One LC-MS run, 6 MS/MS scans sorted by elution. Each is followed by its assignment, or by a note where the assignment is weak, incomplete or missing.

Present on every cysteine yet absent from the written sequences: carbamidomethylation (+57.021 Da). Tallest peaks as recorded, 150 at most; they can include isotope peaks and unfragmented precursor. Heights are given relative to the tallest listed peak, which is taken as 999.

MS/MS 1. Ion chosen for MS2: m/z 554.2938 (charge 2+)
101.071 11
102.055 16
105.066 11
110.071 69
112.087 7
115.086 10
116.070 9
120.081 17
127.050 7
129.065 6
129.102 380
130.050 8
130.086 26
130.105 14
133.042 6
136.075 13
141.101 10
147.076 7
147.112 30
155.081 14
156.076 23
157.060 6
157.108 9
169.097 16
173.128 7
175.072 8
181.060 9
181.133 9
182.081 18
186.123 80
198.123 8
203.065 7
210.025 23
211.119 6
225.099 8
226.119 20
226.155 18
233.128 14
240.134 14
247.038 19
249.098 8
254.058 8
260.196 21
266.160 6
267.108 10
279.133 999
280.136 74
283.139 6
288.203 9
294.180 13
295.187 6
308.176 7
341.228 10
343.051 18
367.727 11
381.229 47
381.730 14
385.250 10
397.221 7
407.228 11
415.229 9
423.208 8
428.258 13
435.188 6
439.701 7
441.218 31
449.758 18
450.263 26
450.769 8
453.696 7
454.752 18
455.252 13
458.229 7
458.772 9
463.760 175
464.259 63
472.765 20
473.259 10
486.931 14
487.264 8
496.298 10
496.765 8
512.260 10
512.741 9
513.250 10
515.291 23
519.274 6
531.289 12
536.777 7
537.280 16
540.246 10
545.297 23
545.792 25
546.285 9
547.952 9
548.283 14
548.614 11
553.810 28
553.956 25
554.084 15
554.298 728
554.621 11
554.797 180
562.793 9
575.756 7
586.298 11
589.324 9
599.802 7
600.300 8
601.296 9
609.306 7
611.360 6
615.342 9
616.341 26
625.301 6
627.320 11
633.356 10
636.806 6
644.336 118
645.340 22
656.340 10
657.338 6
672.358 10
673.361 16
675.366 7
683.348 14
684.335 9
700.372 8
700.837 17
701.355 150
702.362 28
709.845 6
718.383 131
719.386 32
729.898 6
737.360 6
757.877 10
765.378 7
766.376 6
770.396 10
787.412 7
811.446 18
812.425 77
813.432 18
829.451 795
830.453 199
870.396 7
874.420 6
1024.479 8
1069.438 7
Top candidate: RALSSEGKPY (prob. 98%)
PTMs: none
Chemical formula: C48H78N14O16
Monoisotopic mass: 1106.5720 Da
Precursor mass error: +0.9 ppm
Explained intensity: 52%
From protein: Spectrin alpha chain, non-erythrocytic 1 (SPTAN1, Q13813)
Species: Homo sapiens
Identified fragments:
m/z 102.055: Imm-E
m/z 112.087: Imm-R-NH3
m/z 136.075: Imm-Y
m/z 147.076: int(SS-CO)
m/z 157.060: int(SS-H2O)
m/z 175.072: int(SS)
m/z 182.081: y1
m/z 186.123: int(GK)
m/z 211.119: b2-NH3
m/z 226.155: int(KP)
m/z 279.133: y2
m/z 280.136: y2 isotope
m/z 341.228: b3
m/z 407.228: y3
m/z 415.229: b8++
m/z 428.258: b4
m/z 454.752: b9-H2O++
m/z 455.252: b9-H2O++ isotope
m/z 463.760: b9++
m/z 464.259: b9++ isotope
m/z 515.291: b5
m/z 616.341: a6
m/z 644.336: b6
m/z 645.340: b6 isotope
m/z 673.361: a7
m/z 683.348: b7-H2O
m/z 684.335: b7-NH3
m/z 701.355: b7
m/z 702.362: b7 isotope
m/z 811.446: b8-H2O
m/z 812.425: b8-NH3
m/z 813.432: b8-NH3 isotope
m/z 829.451: b8
m/z 830.453: b8 isotope

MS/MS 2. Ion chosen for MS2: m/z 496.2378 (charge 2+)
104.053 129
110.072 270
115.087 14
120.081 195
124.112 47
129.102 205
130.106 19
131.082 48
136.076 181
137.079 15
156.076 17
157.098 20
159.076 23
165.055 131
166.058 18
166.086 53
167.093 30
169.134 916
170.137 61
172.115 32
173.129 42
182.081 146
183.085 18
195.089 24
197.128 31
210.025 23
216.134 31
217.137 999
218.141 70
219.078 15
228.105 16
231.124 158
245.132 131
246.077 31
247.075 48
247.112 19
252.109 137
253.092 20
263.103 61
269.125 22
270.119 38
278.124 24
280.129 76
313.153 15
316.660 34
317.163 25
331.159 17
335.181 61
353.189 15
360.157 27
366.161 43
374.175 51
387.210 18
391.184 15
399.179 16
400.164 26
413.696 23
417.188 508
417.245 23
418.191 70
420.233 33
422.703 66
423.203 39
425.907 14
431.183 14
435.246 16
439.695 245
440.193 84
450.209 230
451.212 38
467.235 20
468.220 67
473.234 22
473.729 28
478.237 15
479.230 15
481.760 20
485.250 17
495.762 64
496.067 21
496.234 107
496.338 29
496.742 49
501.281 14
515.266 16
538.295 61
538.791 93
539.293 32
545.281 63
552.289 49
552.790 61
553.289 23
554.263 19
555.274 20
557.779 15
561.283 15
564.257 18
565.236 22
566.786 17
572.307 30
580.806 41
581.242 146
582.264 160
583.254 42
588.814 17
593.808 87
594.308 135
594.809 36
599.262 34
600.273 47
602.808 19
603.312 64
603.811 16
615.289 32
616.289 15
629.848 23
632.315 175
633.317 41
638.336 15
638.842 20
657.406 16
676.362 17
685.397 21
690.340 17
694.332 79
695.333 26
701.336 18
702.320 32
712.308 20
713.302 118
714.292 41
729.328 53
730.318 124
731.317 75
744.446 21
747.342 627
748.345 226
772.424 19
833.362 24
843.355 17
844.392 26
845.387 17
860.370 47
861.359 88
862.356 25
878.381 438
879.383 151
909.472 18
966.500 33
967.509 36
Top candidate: IMDSKHNF (prob. 99%)
PTMs: none
Chemical formula: C43H66N12O13S
Monoisotopic mass: 990.4593 Da
Precursor mass error: +1.8 ppm
Explained intensity: 53%
From protein: Methylcrotonoyl-CoA carboxylase subunit alpha, mitochondrial (MCCC1, Q96RQ3)
Species: Homo sapiens
Identified fragments:
m/z 104.053: Imm-M
m/z 110.072: Imm-H
m/z 120.081: Imm-F
m/z 166.086: y1
m/z 216.134: int(SK)
m/z 217.137: a2
m/z 218.141: a2 isotope
m/z 219.078: int(MD-CO)
m/z 245.132: b2
m/z 247.075: int(MD)
m/z 252.109: int(HN)
m/z 263.103: y2-NH3
m/z 280.129: y2
m/z 313.153: int(DSK-H2O)
m/z 316.660: y5++
m/z 317.163: y5++ isotope
m/z 331.159: int(DSK)
m/z 360.157: b3
m/z 374.175: y6++
m/z 399.179: y3-H2O
m/z 400.164: y3-NH3
m/z 413.696: b7++
m/z 417.188: y3
m/z 418.191: y3 isotope
m/z 431.183: y7-NH3++
m/z 439.695: y7++
m/z 440.193: y7++ isotope
m/z 467.235: int(SKHN)
m/z 468.220: int(DSKH)
m/z 496.234: parent++
m/z 545.281: y4
m/z 615.289: y5-NH3
m/z 616.289: y5-NH3 isotope
m/z 632.315: y5
m/z 633.317: y5 isotope
m/z 694.332: b6-H2O
m/z 695.333: b6-H2O isotope
m/z 729.328: y6-H2O
m/z 730.318: y6-NH3
m/z 731.317: y6-NH3 isotope
m/z 747.342: y6
m/z 748.345: y6 isotope
m/z 860.370: y7-H2O
m/z 861.359: y7-NH3
m/z 862.356: y7-NH3 isotope
m/z 878.381: y7
m/z 879.383: y7 isotope

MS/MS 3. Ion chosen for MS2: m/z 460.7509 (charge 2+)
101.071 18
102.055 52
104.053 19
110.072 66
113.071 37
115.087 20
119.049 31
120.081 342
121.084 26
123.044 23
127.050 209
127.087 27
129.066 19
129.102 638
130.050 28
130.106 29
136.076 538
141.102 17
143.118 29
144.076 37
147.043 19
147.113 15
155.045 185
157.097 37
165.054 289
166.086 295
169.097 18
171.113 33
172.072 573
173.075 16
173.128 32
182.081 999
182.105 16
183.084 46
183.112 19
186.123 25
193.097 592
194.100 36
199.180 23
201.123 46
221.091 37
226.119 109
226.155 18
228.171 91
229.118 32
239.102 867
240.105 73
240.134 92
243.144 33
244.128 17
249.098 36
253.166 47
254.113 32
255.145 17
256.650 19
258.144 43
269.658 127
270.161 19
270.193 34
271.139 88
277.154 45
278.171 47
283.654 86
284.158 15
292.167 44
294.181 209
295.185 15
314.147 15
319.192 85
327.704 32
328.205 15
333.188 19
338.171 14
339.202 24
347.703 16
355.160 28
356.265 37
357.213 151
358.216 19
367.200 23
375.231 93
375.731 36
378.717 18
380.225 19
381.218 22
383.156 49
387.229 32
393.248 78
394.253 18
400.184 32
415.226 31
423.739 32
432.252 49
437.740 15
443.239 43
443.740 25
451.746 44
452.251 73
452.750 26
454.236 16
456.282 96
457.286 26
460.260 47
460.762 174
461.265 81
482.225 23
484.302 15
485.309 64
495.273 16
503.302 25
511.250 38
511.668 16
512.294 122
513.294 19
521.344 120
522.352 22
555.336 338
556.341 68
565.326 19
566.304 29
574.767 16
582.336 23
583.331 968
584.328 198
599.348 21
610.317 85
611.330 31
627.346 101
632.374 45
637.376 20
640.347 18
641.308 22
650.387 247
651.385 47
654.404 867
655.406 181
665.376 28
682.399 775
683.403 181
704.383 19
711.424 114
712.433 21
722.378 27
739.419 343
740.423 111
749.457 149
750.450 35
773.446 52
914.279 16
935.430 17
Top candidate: LRGANAVGY (prob. 90%)
PTMs: none
Chemical formula: C40H65N13O12
Monoisotopic mass: 919.4876 Da
Precursor mass error: -0.3 ppm
Explained intensity: 48%
From protein: Pyruvate carboxylase, mitochondrial (PC, P11498)
Species: Homo sapiens
Identified fragments:
m/z 136.076: Imm-Y
m/z 182.081: y1
m/z 183.084: y1 isotope
m/z 221.091: y2-H2O
m/z 239.102: y2
m/z 240.105: y2 isotope
m/z 253.166: b2-NH3
m/z 256.650: b5++
m/z 270.193: b2
m/z 283.654: b6-NH3++
m/z 284.158: b6-NH3++ isotope
m/z 292.167: b6++
m/z 314.147: int(GANA)
m/z 333.188: b7-NH3++
m/z 338.171: y3
m/z 451.746: parent-H2O++
m/z 484.302: a5
m/z 512.294: b5
m/z 513.294: b5 isotope
m/z 555.336: a6
m/z 556.341: a6 isotope
m/z 566.304: b6-NH3
m/z 583.331: b6
m/z 584.328: b6 isotope
m/z 654.404: a7
m/z 655.406: a7 isotope
m/z 665.376: b7-NH3
m/z 682.399: b7
m/z 683.403: b7 isotope
m/z 711.424: a8
m/z 712.433: a8 isotope
m/z 739.419: b8
m/z 740.423: b8 isotope

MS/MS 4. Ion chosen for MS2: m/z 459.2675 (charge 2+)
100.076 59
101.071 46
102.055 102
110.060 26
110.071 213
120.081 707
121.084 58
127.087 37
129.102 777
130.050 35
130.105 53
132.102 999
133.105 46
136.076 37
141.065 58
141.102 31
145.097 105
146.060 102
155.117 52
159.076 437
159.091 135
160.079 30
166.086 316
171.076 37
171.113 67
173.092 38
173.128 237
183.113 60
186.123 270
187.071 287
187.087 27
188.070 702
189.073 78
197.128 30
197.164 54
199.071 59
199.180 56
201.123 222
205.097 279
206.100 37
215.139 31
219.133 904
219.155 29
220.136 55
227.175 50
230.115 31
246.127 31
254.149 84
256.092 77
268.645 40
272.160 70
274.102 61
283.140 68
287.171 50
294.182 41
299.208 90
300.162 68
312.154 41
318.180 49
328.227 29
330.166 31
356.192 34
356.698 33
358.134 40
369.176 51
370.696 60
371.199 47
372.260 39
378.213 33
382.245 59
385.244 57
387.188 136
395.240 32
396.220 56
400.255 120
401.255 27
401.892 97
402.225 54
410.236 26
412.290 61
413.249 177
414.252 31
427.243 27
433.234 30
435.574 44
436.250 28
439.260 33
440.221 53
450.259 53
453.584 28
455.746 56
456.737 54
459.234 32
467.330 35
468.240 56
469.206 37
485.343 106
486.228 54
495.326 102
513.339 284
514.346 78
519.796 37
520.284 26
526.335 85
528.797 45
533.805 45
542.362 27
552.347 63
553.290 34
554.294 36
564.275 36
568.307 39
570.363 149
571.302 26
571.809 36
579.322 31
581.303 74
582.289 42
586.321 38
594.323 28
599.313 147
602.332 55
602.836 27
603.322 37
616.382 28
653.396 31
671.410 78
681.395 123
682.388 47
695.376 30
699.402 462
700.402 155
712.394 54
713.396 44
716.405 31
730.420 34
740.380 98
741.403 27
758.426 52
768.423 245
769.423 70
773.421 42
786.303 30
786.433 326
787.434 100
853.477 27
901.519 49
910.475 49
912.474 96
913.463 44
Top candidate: KGTLLGESL (prob. 99%)
PTMs: none
Chemical formula: C40H72N10O14
Monoisotopic mass: 916.5229 Da
Precursor mass error: -2.7 ppm
Explained intensity: 39%
From protein: TIP41-like protein (TIPRL, O75663)
Species: Homo sapiens
Identified fragments:
m/z 102.055: Imm-E
m/z 132.102: y1
m/z 133.105: y1 isotope
m/z 186.123: b2
m/z 201.123: y2-H2O
m/z 219.133: y2
m/z 220.136: y2 isotope
m/z 254.149: int(GTL-H2O)
m/z 256.092: int(GES-H2O)
m/z 272.160: int(GTL)
m/z 274.102: int(GES)
m/z 287.171: b3
m/z 330.166: y3-H2O
m/z 372.260: a4
m/z 382.245: b4-H2O
m/z 385.244: int(GTLL)
m/z 387.188: y4-H2O
m/z 400.255: b4
m/z 401.255: b4 isotope
m/z 450.259: parent-H2O++
m/z 485.343: a5
m/z 495.326: b5-H2O
m/z 513.339: b5
m/z 514.346: b5 isotope
m/z 542.362: a6
m/z 552.347: b6-H2O
m/z 570.363: b6
m/z 671.410: a7
m/z 681.395: b7-H2O
m/z 699.402: b7
m/z 700.402: b7 isotope
m/z 768.423: b8-H2O
m/z 769.423: b8-H2O isotope
m/z 786.433: b8
m/z 787.434: b8 isotope

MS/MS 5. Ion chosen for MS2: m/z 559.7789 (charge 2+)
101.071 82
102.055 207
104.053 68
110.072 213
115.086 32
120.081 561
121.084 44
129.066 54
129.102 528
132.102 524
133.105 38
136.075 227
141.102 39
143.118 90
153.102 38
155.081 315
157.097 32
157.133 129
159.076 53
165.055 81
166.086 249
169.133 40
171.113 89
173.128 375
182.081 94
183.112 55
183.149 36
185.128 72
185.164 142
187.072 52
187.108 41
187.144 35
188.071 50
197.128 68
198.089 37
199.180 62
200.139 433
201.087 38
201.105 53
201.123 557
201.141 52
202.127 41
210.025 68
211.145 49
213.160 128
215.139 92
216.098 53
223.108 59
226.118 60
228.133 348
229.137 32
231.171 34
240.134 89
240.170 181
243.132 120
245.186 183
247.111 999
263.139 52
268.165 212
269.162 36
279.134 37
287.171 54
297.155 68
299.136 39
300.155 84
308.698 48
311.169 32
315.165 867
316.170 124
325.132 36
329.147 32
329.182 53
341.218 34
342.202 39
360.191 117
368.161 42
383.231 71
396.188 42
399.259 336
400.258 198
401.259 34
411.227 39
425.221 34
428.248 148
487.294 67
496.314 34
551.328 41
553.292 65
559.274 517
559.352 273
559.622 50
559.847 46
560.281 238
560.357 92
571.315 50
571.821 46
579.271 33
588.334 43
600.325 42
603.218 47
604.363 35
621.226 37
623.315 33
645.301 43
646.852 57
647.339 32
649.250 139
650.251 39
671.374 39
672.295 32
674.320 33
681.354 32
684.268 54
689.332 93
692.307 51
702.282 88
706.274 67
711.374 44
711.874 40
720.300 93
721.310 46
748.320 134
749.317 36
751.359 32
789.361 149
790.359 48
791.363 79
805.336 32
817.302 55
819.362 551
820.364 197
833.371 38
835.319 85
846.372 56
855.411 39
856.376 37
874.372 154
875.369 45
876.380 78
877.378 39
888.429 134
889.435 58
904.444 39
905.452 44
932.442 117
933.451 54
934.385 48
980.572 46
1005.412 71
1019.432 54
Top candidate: TGSASCGVPGIL (prob. 75%) / anything else (prob. 25%)
Identified fragments:
m/z 132.102: y1
m/z 133.105: y1 isotope
m/z 159.076: b2
m/z 245.186: y2
m/z 299.136: b4-H2O
m/z 399.259: y4
m/z 603.218: b7-H2O
m/z 621.226: b7
m/z 692.307: a8
m/z 702.282: b8-H2O
m/z 720.300: b8
m/z 846.372: a10
m/z 874.372: b10
m/z 875.369: b10 isotope

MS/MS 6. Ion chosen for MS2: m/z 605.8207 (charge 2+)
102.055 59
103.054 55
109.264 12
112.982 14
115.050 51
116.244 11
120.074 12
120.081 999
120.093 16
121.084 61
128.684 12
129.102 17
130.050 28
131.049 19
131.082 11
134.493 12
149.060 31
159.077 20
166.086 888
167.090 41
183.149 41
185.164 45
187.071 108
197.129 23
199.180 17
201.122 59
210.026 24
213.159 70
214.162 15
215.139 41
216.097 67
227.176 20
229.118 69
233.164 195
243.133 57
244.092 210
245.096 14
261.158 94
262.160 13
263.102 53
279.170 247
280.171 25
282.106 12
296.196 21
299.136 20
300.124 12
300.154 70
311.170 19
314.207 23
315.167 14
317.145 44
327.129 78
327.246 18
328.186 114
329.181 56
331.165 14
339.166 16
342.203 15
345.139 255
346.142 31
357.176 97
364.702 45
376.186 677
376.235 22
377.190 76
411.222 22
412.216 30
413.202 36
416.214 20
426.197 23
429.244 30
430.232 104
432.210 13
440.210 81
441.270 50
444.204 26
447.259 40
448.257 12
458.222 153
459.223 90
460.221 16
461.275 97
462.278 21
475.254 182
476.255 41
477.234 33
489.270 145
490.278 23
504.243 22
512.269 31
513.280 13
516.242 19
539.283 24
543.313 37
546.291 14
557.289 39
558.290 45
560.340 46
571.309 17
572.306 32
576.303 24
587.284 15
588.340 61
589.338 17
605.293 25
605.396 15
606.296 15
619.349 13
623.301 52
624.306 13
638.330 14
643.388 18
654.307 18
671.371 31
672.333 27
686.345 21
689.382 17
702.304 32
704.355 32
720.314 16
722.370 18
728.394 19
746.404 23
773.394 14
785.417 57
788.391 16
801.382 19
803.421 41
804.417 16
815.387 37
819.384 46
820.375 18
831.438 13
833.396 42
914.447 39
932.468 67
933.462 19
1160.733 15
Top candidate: IFDLVTGGELF (prob. 99%)
PTMs: none
Chemical formula: C58H87N11O17
Monoisotopic mass: 1209.6281 Da
Precursor mass error: -1.1 ppm
Explained intensity: 71%
From protein: Calcium/calmodulin-dependent protein kinase type II subunit alpha (CAMK2A, Q9UQM7)
Species: Homo sapiens
Identified fragments:
m/z 102.055: Imm-E
m/z 115.050: int(GG)
m/z 120.081: Imm-F
m/z 121.084: Imm-F isotope
m/z 131.082: int(TG-CO)
m/z 159.077: int(TG)
m/z 166.086: y1
m/z 167.090: y1 isotope
m/z 185.164: int(LV-CO)
m/z 187.071: int(GE)
m/z 201.122: int(VT)
m/z 213.159: int(LV)
m/z 214.162: int(LV) isotope
m/z 215.139: int(EL-CO)
m/z 216.097: int(TGG)
m/z 229.118: int(DL)
m/z 233.164: a2
m/z 243.133: int(EL)
m/z 244.092: int(GGE)
m/z 245.096: int(GGE) isotope
m/z 261.158: b2
m/z 262.160: b2 isotope
m/z 263.102: int(FD)
m/z 279.170: y2
m/z 280.171: y2 isotope
m/z 296.196: int(LVT-H2O)
m/z 300.154: int(GEL)
m/z 314.207: int(LVT)
m/z 315.167: int(VTGG)
m/z 328.186: int(DLV)
m/z 345.139: int(TGGE)
m/z 346.142: int(TGGE) isotope
m/z 357.176: int(GGEL)
m/z 376.186: b3
m/z 377.190: b3 isotope
m/z 461.275: a4
m/z 462.278: a4 isotope
m/z 475.254: int(FDLV)
m/z 476.255: int(FDLV) isotope
m/z 489.270: b4
m/z 504.243: y5-H2O
m/z 560.340: a5
m/z 588.340: b5
m/z 623.301: y6
m/z 624.306: y6 isotope
m/z 671.371: b6-H2O
m/z 689.382: b6
m/z 704.355: y7-H2O
m/z 722.370: y7
m/z 728.394: b7-H2O
m/z 746.404: b7
m/z 785.417: b8-H2O
m/z 803.421: b8
m/z 804.417: b8 isotope
m/z 932.468: b9

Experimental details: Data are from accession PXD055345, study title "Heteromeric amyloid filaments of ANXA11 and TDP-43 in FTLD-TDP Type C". This sample is of Homo sapiens origin. Protease used: chymotrypsin. Setup: Q Exactive Plus, HCD.